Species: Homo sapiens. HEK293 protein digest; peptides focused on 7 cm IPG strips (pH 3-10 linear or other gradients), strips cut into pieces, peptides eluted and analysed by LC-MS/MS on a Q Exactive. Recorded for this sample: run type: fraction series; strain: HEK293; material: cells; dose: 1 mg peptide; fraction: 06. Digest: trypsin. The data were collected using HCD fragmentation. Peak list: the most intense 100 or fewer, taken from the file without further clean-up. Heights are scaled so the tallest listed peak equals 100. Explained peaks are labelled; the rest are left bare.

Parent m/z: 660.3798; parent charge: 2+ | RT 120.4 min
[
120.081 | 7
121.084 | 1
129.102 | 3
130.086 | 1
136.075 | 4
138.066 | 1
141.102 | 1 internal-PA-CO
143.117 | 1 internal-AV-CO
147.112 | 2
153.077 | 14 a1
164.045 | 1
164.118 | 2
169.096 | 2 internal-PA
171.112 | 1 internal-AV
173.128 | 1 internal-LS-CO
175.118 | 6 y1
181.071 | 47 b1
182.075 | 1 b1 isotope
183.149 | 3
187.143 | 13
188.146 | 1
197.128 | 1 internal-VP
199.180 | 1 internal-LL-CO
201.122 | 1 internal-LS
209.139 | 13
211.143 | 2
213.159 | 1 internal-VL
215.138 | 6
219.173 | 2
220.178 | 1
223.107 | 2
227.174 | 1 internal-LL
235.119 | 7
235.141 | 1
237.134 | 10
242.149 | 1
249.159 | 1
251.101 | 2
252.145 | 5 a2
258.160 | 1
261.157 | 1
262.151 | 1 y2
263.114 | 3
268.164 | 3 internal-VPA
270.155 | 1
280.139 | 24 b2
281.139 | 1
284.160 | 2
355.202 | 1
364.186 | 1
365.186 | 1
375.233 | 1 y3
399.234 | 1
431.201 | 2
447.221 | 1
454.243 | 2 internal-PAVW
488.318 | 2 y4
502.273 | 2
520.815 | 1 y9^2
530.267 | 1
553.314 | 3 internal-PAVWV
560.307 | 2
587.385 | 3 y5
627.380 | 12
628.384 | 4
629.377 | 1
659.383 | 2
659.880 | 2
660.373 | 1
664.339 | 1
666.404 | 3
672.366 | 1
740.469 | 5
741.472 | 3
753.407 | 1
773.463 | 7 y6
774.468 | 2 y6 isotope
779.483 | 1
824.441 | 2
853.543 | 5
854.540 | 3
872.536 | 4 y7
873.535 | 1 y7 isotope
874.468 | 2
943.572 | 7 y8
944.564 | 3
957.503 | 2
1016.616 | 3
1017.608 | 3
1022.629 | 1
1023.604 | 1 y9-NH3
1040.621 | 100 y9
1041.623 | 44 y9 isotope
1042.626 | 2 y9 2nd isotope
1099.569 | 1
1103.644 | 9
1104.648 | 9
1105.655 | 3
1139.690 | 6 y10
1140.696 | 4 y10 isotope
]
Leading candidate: [Carbamyl]-HVPAVWVLLSR
How sure: 99%
Lower-ranked matches: none found
Modifications: carbamylation on the N-terminus
Elemental formula: C62H98N18O14
Precursor mass error: -4.5 ppm
Protein match: Ribonuclease P protein subunit p25-like protein (RPP25L, Q8N5L8)
Position in protein: 113-123